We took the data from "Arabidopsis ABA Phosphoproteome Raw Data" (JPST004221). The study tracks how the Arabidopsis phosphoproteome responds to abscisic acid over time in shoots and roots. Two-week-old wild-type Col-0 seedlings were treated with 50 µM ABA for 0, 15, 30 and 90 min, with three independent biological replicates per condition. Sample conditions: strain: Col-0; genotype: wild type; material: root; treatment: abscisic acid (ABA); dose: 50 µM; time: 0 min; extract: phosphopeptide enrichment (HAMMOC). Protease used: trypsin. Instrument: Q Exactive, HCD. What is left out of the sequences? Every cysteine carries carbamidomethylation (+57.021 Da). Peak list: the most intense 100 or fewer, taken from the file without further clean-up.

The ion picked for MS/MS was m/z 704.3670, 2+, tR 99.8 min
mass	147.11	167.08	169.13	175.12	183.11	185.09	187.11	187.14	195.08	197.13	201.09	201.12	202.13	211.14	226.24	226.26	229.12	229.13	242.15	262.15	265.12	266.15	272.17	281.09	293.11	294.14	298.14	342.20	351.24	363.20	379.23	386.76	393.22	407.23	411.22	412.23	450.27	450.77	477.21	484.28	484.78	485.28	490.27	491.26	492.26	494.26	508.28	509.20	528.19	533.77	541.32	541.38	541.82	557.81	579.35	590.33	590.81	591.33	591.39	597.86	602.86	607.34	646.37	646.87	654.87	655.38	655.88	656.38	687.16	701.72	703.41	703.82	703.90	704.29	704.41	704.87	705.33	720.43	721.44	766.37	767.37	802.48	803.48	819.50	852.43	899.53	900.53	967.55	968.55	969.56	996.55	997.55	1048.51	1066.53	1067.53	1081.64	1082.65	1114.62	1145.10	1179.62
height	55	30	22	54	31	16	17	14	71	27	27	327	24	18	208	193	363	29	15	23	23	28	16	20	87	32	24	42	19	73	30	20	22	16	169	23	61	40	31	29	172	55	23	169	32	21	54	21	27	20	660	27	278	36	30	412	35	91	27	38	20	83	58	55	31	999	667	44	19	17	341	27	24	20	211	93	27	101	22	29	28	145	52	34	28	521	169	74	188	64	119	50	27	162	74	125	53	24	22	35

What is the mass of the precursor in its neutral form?
Evaluating 2 × (m/z − 1.00728) gives 1406.719 Da.

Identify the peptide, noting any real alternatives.
1. DLLS[+79.9663]PVIVQTSR | 99%

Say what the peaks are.
169.13 int PV-28, 175.12 y1, 197.13 int PV, 201.12 a2, 202.13 a2 isotope, 229.12 b2, 262.15 y2, 281.09 int LS[+79.9663], 342.20 b3, 363.20 y3, 411.22 b4-98, 412.23 b4-98 isotope, 450.27 y8^2+, 450.77 y8^2+ isotope, 477.21 int LS[+79.9663]PV, 484.78 y9-98^2+, 485.28 y9-98^2+ isotope, 491.26 y4, 492.26 y4 isotope, 508.28 b5-98, 509.20 b4, 533.77 y9^2+, 541.32 y10-98^2+, 541.82 y10-98^2+ isotope, 590.33 y5, 591.33 y5 isotope, 597.86 y11-98^2+, 607.34 b6-98, 655.38 precursor-98^2+, 655.88 precursor-98^2+ isotope, 656.38 precursor-98^2+ 2nd isotope, 720.43 b7-98, 721.44 b7-98 isotope, 802.48 y7, 803.48 y7 isotope, 819.50 b8-98, 899.53 y8, 900.53 y8 isotope, 968.55 y9-98, 969.56 y9-98 isotope, 1048.51 y9-18, 1066.53 y9, 1067.53 y9 isotope, 1081.64 y10-98, 1082.65 y10-98 isotope, 1179.62 y10

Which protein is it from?
Tubby-like F-box protein 10 (TULP10, Q9FRH7), residues 47 to 58.

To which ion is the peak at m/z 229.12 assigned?
The peak at m/z 229.12 is the ion b2, which here means the first 2 residues (DL), charge 1+.